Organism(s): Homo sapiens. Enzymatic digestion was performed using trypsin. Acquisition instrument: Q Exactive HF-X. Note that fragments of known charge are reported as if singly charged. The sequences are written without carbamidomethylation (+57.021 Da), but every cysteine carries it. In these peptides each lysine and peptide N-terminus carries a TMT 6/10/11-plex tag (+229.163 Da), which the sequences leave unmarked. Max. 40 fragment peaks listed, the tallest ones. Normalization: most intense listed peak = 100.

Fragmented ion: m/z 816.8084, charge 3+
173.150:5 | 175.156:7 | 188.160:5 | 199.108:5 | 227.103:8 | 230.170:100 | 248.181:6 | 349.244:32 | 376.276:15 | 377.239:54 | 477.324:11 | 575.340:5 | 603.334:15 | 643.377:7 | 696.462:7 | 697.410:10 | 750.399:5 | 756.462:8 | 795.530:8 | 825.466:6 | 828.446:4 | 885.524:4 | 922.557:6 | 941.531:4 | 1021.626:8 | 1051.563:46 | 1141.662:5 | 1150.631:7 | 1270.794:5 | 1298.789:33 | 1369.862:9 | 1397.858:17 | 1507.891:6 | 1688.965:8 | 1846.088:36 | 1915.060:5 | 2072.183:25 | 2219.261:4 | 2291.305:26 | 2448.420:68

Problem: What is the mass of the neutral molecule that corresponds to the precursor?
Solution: 2447.403 Da, found by subtracting 1.00728 from the m/z and multiplying the difference by 3.

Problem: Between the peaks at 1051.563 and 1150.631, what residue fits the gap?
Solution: Difference 99.068, in line with valine (V) (residue mass 99.068).

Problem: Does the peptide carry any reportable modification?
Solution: None to report.

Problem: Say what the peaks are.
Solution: y1 +K (376.276) | y2 +T (477.324) | y4 +GY (697.410) | y5 +Q (825.466) | y7 +PE (1051.563) | y8 +V (1150.631) | y9 +K (1507.891) | y13 (1846.088) | y15 +PE (2072.183) | b1 +F (377.239) | b3 +PE (603.334) | b6 +PGA (828.446) | b7 +I (941.531) | b8 +K (1298.789) | b9 +V (1397.858) | a1 (349.244) | a3 (575.340) | a8 (1270.794) | a9 (1369.862) | precursor (2448.420) | PE-28 internal (199.108) | PE internal (227.103) | PGAIK internal (696.462) | PGAIKV internal (795.530) | intact tag (230.170)

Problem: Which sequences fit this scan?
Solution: FPEPGAIKVPEQGYTK, 0.99